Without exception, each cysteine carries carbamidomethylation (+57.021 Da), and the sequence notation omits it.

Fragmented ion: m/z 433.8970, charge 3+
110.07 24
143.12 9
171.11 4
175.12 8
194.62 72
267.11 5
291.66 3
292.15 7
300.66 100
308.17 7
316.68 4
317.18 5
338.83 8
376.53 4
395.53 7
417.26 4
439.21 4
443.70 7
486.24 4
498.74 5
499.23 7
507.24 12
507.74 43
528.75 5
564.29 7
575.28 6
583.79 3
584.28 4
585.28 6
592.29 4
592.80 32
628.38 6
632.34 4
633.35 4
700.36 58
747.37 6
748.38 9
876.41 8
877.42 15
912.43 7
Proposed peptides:
* ISREVDPDGRR, probability 0.80
Neutral mass: 1298.669 Da
Peaks accounted for:
110.07 24 unassigned
143.12 9 unassigned
171.11 4 unassigned
175.12 8 y1
194.62 72 y3^2+
267.11 5 unassigned
291.66 3 y5-18^2+
292.15 7 y5-17^2+
300.66 100 y5^2+
308.17 7 unassigned
316.68 4 unassigned
317.18 5 unassigned
338.83 8 unassigned
376.53 4 unassigned
395.53 7 unassigned
417.26 4 unassigned
439.21 4 unassigned
443.70 7 unassigned
486.24 4 y4-17
498.74 5 unassigned
499.23 7 unassigned
507.24 12 unassigned
507.74 43 unassigned
528.75 5 unassigned
564.29 7 unassigned
575.28 6 unassigned
583.79 3 unassigned
584.28 4 unassigned
585.28 6 y10-17^2+
592.29 4 unassigned
592.80 32 unassigned
628.38 6 unassigned
632.34 4 unassigned
633.35 4 unassigned
700.36 58 b6
747.37 6 unassigned
748.38 9 unassigned
876.41 8 unassigned
877.42 15 unassigned
912.43 7 b8

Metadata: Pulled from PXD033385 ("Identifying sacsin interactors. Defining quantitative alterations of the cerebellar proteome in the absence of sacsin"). Species listed for the study: Homo sapiens and Mus musculus. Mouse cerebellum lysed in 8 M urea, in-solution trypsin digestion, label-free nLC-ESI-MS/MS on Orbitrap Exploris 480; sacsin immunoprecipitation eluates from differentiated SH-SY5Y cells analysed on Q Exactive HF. Recorded for this sample: strain: C57BL/6; material: cerebellum; genotype: wild type; extract: whole tissue lysate (8 M urea); method: Orbitrap Exploris 480. Protease used: trypsin. The technique used to fragment the peptides was HCD.